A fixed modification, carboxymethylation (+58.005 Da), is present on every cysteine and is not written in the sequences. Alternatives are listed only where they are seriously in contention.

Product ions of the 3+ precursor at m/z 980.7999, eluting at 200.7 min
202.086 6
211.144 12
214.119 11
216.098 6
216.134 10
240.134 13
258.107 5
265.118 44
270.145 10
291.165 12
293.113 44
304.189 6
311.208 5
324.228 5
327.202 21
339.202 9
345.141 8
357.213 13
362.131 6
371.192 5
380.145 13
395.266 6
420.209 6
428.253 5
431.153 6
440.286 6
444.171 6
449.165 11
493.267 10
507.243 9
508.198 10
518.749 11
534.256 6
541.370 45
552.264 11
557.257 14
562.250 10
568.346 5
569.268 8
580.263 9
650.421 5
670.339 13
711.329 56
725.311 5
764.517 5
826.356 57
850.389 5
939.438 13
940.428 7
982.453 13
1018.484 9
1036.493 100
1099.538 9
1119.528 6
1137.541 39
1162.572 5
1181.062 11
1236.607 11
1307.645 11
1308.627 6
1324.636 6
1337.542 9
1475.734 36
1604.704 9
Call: YESSLYSQEYSKPAAVTPLN(deam)GFSEGSK [99%]
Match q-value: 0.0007
Protein: Microtubule associated protein 1B (MAP1B, F6RH40)
Neutral mass: 2939.378 Da
Order not fixed by the main ion series: Y1-E2, S4-L5, S7-S11, P13-A14, G21-F22, G25-K27
Annotated peaks:
- 211.144: internal PL
- 216.098: internal SQ
- 216.134: y2-H2O
- 240.134: internal PAA
- 258.107: internal QE
- 265.118: a2
- 291.165: y3
- 293.113: b2
- 339.202: internal PAAV
- 345.141: internal SQE
- 362.131: b3-H2O
- 380.145: b3
- 420.209: y4
- 449.165: b4-H2O
- 507.243: y5
- 518.749: y10 2+
- 552.264: a5
- 562.250: b5-H2O
- 569.268: y11 2+
- 580.263: b5
- 711.329: y7
- 725.311: b6-H2O
- 826.356: y8
- 939.438: y9
- 1018.484: y10-H2O
- 1036.493: y10
- 1099.538: y21 2+
- 1119.528: y11-H2O
- 1137.541: y11
- 1181.062: y22 2+
- 1236.607: y12
- 1307.645: y13
- 1324.636: y25 2+
- 1337.542: b11
- 1475.734: y15

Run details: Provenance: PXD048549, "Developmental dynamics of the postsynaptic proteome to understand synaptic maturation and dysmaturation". Species listed for the study: Callithrix jacchus and Mus musculus. Sample conditions: health: normal; time: adult; extract: postsynaptic density fraction. Protease for the digest: trypsin. Instrument and fragmentation method: Q Exactive HF-X, HCD.